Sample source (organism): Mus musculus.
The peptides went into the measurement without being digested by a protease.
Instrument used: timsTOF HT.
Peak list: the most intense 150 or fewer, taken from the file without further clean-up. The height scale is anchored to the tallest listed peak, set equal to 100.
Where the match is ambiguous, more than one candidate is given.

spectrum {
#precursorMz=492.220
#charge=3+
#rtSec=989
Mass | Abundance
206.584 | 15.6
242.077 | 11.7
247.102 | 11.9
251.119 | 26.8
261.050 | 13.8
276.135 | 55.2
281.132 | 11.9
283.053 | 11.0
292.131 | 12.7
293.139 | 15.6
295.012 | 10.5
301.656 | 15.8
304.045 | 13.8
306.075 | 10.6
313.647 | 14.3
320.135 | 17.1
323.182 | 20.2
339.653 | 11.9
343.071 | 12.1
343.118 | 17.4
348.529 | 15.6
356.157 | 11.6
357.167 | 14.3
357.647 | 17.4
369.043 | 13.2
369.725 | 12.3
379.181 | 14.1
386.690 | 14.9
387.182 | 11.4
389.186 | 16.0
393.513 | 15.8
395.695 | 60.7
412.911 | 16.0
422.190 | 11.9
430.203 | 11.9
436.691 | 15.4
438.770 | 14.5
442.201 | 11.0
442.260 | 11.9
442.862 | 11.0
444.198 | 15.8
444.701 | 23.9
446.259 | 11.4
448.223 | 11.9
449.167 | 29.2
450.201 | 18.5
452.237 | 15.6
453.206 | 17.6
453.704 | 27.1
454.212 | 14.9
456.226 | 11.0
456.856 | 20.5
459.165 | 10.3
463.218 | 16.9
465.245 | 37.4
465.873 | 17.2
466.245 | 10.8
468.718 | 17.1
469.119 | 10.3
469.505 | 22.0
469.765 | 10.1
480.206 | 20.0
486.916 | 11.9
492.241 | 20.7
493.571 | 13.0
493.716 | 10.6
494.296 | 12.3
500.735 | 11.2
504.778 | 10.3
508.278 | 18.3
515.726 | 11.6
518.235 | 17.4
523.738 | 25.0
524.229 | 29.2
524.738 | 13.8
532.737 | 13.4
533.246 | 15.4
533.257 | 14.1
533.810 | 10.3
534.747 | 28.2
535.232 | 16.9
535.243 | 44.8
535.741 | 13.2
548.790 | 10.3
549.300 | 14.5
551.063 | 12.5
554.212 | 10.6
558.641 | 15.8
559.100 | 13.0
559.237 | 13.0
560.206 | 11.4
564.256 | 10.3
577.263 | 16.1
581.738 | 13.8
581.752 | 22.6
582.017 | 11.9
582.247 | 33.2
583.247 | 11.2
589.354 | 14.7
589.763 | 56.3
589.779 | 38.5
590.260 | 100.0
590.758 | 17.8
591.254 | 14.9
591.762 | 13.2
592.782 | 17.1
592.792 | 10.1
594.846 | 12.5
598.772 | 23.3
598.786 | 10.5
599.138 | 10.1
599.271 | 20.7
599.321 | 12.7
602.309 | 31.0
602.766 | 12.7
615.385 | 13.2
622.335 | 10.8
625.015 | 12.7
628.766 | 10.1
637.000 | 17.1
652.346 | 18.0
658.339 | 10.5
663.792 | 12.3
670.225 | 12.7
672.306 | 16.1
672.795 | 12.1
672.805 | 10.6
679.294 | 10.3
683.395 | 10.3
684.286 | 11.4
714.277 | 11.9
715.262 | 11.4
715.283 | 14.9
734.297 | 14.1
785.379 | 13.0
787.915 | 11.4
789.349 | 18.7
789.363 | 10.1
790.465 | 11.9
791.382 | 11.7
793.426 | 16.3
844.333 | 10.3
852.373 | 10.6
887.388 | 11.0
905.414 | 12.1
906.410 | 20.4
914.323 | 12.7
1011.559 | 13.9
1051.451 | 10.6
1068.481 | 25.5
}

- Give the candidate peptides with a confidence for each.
  MFQYDSTHGKFN (very high, 99%)

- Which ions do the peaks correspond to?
  590.260 = y10-NH3 2+, 395.695 = y7 2+, 589.763 = y10-H2O 2+, 465.245 = y4, 602.309 = y5, 534.747 = y9 2+, 251.119 = a2, 1068.481 = y9, 444.701 = y8-NH3 2+, 598.772 = y10 2+, 599.271 = y10 2+ isotope, 323.182 = int HGK, 590.758 = y10-NH3 2+ isotope, 453.206 = y8 2+, 672.306 = y11 2+, 301.656 = y5 2+, 444.198 = y8-H2O 2+, 293.139 = y5-NH3 2+, 386.690 = y7-H2O 2+, 379.181 = a3, 663.792 = y11-NH3 2+, 905.414 = y8, 448.223 = y4-NH3, 387.182 = y7-NH3 2+, 887.388 = y8-H2O, 466.245 = y4 isotope, 672.805 = y11 2+ isotope, 1051.451 = y9-NH3

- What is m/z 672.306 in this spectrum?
  At m/z 672.306 the ion is y11 2+, which denotes the last 11 residues (FQYDSTHGKFN), charge 2+.

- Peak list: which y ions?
  y4, y5, y7, y8, y9, y10 and y11.

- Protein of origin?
  Glyceraldehyde-3-phosphate dehydrogenase (Gapdh, P16858), residues 44 to 55 (other genes whose proteins hold it: 3).

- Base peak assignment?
  The ion y10-NH3 2+ accounts for m/z 590.260: the last 10 residues (QYDSTHGKFN), charge 2+ after loss of ammonia.